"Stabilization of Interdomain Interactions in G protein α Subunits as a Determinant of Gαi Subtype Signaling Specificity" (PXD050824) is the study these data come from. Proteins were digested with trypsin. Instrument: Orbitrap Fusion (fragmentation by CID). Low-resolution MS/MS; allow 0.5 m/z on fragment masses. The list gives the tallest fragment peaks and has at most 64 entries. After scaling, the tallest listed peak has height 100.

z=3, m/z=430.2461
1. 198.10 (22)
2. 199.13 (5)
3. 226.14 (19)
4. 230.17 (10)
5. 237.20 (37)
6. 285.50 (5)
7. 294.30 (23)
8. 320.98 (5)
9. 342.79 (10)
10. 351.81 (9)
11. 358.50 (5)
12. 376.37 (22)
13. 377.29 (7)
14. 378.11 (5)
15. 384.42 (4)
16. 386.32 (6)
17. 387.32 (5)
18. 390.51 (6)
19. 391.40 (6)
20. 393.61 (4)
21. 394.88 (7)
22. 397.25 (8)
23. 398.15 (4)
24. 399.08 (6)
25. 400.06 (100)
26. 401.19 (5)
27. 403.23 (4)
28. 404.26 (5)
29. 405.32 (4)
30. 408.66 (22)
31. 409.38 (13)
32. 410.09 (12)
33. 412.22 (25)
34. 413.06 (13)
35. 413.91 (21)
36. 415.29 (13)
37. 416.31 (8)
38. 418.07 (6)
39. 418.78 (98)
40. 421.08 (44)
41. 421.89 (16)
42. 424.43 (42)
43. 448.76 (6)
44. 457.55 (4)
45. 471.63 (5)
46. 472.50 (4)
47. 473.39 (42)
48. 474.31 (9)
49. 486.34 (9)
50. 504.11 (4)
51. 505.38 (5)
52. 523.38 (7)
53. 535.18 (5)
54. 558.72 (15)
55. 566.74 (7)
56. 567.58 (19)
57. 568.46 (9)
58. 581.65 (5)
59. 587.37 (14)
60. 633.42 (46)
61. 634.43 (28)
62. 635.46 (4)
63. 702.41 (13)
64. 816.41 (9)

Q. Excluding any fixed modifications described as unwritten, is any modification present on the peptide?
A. Yes, the peptide bears a TMT 6/10/11-plex tag on the N-terminus and a TMT 6/10/11-plex tag on K7.

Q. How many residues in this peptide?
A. 7 residues.

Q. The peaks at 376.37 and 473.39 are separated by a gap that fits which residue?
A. The peaks are 97.02 apart, matching proline (P) with residue mass 97.05.

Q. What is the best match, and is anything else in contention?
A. (+229.16)-QQTDNPK(+229.16)
Probability correct: 99%

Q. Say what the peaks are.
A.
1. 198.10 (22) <n/a>
2. 199.13 (5) <n/a>
3. 226.14 (19) <n/a>
4. 230.17 (10) <n/a>
5. 237.20 (37) <y2^2+>
6. 285.50 (5) <n/a>
7. 294.30 (23) <y3^2+ or b3^2+>
8. 320.98 (5) <n/a>
9. 342.79 (10) <b4-H2O^2+ or y4-H2O^2+>
10. 351.81 (9) <y4^2+ or b4^2+>
11. 358.50 (5) <n/a>
12. 376.37 (22) <y1>
13. 377.29 (7) <y1 iso1>
14. 378.11 (5) <n/a>
15. 384.42 (4) <n/a>
16. 386.32 (6) <n/a>
17. 387.32 (5) <n/a>
18. 390.51 (6) <n/a>
19. 391.40 (6) <n/a>
20. 393.61 (4) <n/a>
21. 394.88 (7) <n/a>
22. 397.25 (8) <n/a>
23. 398.15 (4) <n/a>
24. 399.08 (6) <n/a>
25. 400.06 (100) <b5-H2O^2+>
26. 401.19 (5) <n/a>
27. 403.23 (4) <n/a>
28. 404.26 (5) <n/a>
29. 405.32 (4) <n/a>
30. 408.66 (22) <b5^2+>
31. 409.38 (13) <n/a>
32. 410.09 (12) <n/a>
33. 412.22 (25) <n/a>
34. 413.06 (13) <n/a>
35. 413.91 (21) <n/a>
36. 415.29 (13) <n/a>
37. 416.31 (8) <n/a>
38. 418.07 (6) <n/a>
39. 418.78 (98) <n/a>
40. 421.08 (44) <n/a>
41. 421.89 (16) <n/a>
42. 424.43 (42) <precursor-H2O^3+>
43. 448.76 (6) <n/a>
44. 457.55 (4) <n/a>
45. 471.63 (5) <n/a>
46. 472.50 (4) <n/a>
47. 473.39 (42) <y2>
48. 474.31 (9) <y2 iso1>
49. 486.34 (9) <b2>
50. 504.11 (4) <n/a>
51. 505.38 (5) <n/a>
52. 523.38 (7) <n/a>
53. 535.18 (5) <n/a>
54. 558.72 (15) <n/a>
55. 566.74 (7) <n/a>
56. 567.58 (19) <n/a>
57. 568.46 (9) <n/a>
58. 581.65 (5) <n/a>
59. 587.37 (14) <y3 or b3>
60. 633.42 (46) <n/a>
61. 634.43 (28) <n/a>
62. 635.46 (4) <n/a>
63. 702.41 (13) <y4 or b4>
64. 816.41 (9) <b5>

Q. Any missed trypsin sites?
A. Missed sites: 0.

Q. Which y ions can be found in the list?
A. y1 and y2.

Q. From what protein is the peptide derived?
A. Utrophin (UTRN, P46939), residues 1506 to 1512.

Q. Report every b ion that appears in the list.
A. b2 and b5.